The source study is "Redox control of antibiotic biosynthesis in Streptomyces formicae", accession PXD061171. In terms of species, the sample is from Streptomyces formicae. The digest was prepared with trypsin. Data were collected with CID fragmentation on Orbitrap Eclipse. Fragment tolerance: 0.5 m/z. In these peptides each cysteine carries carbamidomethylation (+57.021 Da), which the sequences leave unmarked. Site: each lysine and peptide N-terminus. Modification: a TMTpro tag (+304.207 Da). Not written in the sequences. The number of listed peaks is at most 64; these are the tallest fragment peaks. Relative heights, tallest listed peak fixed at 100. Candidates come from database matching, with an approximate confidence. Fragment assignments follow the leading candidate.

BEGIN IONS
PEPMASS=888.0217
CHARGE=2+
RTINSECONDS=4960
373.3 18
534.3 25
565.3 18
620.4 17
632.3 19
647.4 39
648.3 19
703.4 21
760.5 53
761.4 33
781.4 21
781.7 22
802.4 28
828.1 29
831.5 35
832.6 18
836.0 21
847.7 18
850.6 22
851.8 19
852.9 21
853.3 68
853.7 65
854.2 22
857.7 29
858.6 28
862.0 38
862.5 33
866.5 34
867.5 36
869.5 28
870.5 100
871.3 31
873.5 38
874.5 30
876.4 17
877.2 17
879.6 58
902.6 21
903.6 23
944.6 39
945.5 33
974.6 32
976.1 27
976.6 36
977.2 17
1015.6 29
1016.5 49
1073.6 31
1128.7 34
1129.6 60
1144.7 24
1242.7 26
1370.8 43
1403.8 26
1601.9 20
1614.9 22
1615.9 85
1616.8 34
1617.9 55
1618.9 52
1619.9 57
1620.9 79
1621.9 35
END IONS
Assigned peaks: 760.5 = b4, 647.4 = b3, 944.6 = y10, 873.5 = y9, 831.5 = b5, 1128.7 = y12, 761.4 = b4 isotope, 1015.6 = y11, 802.4 = y8, 534.3 = b2, 902.6 = b6, 703.4 = y7, 632.3 = y6, 648.3 = b3 isotope, 832.6 = b5 isotope, 373.3 = y3, 565.3 = y12(2+)
Possible peptides:
#1 TQILAAAVAGSDVVR, probability 0.99
Mass error: +0.8 ppm | Intensity explained: 22% | Order not fixed by the main ion series: T1-Q2, G10-D12, V13-R15